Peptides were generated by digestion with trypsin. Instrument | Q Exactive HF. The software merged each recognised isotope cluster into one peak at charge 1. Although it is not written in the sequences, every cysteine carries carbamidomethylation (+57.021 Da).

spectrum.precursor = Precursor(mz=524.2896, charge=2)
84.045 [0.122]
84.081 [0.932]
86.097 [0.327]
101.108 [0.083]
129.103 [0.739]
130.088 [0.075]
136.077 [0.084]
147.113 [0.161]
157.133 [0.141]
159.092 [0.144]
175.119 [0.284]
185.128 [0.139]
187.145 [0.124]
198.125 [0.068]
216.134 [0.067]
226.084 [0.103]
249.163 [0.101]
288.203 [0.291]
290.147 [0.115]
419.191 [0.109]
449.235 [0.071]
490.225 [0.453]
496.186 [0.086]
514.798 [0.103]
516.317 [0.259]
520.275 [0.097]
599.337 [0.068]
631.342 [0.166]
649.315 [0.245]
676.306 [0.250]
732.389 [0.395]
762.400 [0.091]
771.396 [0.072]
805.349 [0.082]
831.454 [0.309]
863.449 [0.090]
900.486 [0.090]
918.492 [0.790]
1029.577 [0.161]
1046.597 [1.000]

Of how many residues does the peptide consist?
A total of 10 residues.

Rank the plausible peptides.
{"LATLEASQSK": "very high"}

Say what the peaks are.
{"147.113": "y1", "449.235": "y4", "520.275": "y5", "649.315": "y6", "762.400": "y7", "863.449": "y8", "185.128": "b2", "599.337": "b6", "129.103": "y1-H2O", "130.088": "y1-NH3", "216.134": "y2-H2O", "157.133": "a2", "84.045": "E-H2O immonium", "84.081": "K-NH3 immonium", "86.097": "L/I immonium", "101.108": "K immonium"}

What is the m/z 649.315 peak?
The ion y6 gives the peak at m/z 649.315; it corresponds to the last 6 residues (EASQSK), charge 1+.

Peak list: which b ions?
b2 and b6.